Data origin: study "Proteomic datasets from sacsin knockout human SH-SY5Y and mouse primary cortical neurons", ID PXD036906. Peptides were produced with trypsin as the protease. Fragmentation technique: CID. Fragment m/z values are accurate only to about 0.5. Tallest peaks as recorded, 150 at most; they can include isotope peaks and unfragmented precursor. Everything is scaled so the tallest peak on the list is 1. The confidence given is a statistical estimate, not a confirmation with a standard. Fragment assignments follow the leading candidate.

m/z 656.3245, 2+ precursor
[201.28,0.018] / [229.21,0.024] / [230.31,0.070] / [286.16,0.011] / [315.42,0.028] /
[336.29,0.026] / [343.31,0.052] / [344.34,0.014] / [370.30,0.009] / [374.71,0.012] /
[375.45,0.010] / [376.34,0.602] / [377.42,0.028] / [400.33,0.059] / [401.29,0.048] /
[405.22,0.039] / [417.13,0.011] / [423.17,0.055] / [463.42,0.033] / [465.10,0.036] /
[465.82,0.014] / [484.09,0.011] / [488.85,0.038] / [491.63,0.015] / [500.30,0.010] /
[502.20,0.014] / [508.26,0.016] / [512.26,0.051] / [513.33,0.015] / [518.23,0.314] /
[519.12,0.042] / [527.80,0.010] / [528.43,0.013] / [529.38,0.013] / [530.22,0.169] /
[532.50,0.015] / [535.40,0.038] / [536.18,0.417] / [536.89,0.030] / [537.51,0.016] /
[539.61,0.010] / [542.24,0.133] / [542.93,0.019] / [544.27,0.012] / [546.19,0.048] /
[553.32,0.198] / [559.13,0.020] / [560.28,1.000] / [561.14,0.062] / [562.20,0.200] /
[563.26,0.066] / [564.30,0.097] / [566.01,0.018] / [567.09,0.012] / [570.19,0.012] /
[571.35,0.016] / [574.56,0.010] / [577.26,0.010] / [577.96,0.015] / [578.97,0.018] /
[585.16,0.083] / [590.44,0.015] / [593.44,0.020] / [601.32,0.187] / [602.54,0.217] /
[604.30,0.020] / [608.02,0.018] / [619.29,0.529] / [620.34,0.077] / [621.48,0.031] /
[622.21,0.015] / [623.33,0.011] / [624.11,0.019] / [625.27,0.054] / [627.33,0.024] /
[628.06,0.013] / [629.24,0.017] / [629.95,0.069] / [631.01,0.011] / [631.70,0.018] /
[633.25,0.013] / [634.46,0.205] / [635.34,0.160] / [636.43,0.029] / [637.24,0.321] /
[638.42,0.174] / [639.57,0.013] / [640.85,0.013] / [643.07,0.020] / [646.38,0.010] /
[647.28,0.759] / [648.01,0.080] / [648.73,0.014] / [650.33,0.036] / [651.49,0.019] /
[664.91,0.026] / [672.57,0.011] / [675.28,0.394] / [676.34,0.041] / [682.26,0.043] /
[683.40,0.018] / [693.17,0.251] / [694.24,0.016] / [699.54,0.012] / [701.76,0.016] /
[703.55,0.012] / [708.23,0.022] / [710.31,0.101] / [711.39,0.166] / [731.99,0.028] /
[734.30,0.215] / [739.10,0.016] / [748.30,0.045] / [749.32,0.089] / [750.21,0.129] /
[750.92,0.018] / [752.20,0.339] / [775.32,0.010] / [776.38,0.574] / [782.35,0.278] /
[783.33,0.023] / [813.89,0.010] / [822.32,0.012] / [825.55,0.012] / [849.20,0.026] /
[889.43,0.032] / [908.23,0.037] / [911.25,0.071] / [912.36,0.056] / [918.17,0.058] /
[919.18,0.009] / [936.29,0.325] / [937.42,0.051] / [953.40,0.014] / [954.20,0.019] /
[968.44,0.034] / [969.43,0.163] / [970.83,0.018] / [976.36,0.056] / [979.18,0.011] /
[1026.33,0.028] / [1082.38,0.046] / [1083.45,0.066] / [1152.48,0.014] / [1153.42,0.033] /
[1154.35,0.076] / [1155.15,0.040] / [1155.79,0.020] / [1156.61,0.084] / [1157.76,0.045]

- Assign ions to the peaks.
  376.34 → y1
562.20 → y2
619.29 → y3
782.35 → y4
1083.45 → y7
542.24 → y7 2+
530.22 → b5
693.17 → b6
750.21 → b7
936.29 → b8
601.32 → y3-H2O
675.28 → b6-H2O
647.28 → precursor-H2O 2+
377.42 → y1 iso1
563.26 → y2 iso1
620.34 → y3 iso1
676.34 → b6-H2O iso1
694.24 → b6 iso1
783.33 → y4 iso1
937.42 → b8 iso1

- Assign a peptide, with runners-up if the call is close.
  #1 DLGDEYGWK[TMT6plex] [99%]

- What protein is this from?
  Transmembrane 9 superfamily member 3 (Tm9sf3, Q9ET30), residues 265 to 273.

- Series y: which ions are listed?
  y1, y2, y3, y4 and y7.

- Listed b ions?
  b5, b6, b7 and b8.

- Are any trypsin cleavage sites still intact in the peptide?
  None were missed.